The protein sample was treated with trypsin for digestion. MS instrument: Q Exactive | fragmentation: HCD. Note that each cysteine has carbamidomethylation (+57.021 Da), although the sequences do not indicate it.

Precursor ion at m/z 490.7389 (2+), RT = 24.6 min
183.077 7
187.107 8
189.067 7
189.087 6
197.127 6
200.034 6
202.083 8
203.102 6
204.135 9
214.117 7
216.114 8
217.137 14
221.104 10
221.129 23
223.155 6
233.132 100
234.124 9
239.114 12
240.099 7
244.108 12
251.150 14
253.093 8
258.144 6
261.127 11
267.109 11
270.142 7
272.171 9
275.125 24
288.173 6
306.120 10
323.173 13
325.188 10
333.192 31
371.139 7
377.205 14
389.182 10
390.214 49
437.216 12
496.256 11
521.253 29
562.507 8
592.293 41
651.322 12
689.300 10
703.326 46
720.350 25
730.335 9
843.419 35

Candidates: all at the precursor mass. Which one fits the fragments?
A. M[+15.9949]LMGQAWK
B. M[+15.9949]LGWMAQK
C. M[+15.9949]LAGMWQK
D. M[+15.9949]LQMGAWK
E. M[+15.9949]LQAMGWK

E
For the b and y ions, the match counts are 3 for A, 2 for B, 4 for C, 5 for D and 7 for E.

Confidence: very strong, 99%
Peak labels: 333.192 (y(2) +WK) | 390.214 (y(3) +G) | 521.253 (y(4) +M) | 592.293 (y(5) +A) | 720.350 (y(6) +Q) | 261.127 (b(2) +M[+15.9949]L) | 389.182 (b(3) +Q) | 703.326 (y(6)-NH3) | 197.127 (b(2)-CH4SO) | 325.188 (b(3)-CH4SO) | 233.132 (a(2)) | 189.067 (int(MG)) | 216.114 (int(GW-CO)) | 244.108 (int(GW))